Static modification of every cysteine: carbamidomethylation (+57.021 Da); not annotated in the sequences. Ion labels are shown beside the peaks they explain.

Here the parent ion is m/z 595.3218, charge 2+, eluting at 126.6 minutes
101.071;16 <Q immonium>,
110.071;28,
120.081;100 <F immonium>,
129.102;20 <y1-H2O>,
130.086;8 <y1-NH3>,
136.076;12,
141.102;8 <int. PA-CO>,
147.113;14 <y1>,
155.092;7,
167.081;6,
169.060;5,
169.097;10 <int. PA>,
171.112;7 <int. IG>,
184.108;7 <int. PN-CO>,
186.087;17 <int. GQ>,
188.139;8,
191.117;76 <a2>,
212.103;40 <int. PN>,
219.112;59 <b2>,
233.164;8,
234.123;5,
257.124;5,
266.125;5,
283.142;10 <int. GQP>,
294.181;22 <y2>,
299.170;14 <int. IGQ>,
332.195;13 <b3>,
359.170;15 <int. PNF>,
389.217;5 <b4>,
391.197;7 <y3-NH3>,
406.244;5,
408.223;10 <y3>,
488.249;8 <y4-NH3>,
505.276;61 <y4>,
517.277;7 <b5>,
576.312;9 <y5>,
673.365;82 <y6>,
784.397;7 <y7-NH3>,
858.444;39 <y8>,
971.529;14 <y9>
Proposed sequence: AFIGQPAPNFK [0.99]
Mods: none
Monoisotopic mass: 1188.6291 Da
Explained intensity: 88%
Order taken from the database: A1-F2

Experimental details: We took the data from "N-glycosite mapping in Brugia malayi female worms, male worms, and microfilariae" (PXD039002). Taxon: Brugia malayi. The sample: material: whole worms; time: adult male; treatment: PNGase F deglycosylation in 18O water; extract: total tryptic peptides (no enrichment). Digested with trypsin. The instrument used was Q Exactive.